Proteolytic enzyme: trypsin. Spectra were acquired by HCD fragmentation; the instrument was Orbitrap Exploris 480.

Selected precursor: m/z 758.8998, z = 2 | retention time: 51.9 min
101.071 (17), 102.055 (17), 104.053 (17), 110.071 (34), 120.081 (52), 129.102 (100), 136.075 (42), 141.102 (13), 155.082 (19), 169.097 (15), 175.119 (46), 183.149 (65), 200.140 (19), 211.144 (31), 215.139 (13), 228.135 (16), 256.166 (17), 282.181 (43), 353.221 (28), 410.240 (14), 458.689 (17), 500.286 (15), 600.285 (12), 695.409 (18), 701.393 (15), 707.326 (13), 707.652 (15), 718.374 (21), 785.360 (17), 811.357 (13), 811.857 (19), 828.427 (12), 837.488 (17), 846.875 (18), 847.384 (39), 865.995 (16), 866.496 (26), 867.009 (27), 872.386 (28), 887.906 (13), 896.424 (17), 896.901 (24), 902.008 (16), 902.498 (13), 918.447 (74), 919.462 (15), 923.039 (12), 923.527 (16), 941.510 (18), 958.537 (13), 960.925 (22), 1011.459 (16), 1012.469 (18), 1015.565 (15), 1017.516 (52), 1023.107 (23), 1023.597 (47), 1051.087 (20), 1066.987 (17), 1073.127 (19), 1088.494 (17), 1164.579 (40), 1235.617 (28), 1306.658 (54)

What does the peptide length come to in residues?
14 residues in total.

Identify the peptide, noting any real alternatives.
PIAAFVAEMNNLAR - 0.99

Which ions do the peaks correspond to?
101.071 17 none
102.055 17 imm. E
104.053 17 imm. M
110.071 34 none
120.081 52 imm. F
129.102 100 none
136.075 42 none
141.102 13 none
155.082 19 none
169.097 15 none
175.119 46 y1+
183.149 65 a2+
200.140 19 none
211.144 31 b2+
215.139 13 none
228.135 16 none
256.166 17 int IAA
282.181 43 b3+
353.221 28 b4+
410.240 14 none
458.689 17 none
500.286 15 b5+
600.285 12 none
695.409 18 none
701.393 15 none
707.326 13 none
707.652 15 none
718.374 21 none
785.360 17 none
811.357 13 none
811.857 19 none
828.427 12 none
837.488 17 none
846.875 18 none
847.384 39 none
865.995 16 none
866.496 26 none
867.009 27 none
872.386 28 none
887.906 13 none
896.424 17 none
896.901 24 none
902.008 16 none
902.498 13 none
918.447 74 y8+
919.462 15 none
923.039 12 none
923.527 16 none
941.510 18 none
958.537 13 none
960.925 22 none
1011.459 16 none
1012.469 18 none
1015.565 15 none
1017.516 52 y9+
1023.107 23 none
1023.597 47 none
1051.087 20 none
1066.987 17 none
1073.127 19 none
1088.494 17 none
1164.579 40 y10+
1235.617 28 y11+
1306.658 54 y12+

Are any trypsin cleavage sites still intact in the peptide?
No missed sites.

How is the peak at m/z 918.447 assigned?
Ion y8+ is the peak at m/z 918.447: the last 8 residues (AEMNNLAR), charge 1+.

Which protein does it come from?
Peptidase S11 D-alanyl-D-alanine carboxypeptidase 1 (Amuc_1480, B2UL29), residues 137 to 150.

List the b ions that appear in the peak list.
b2, b3, b4 and b5.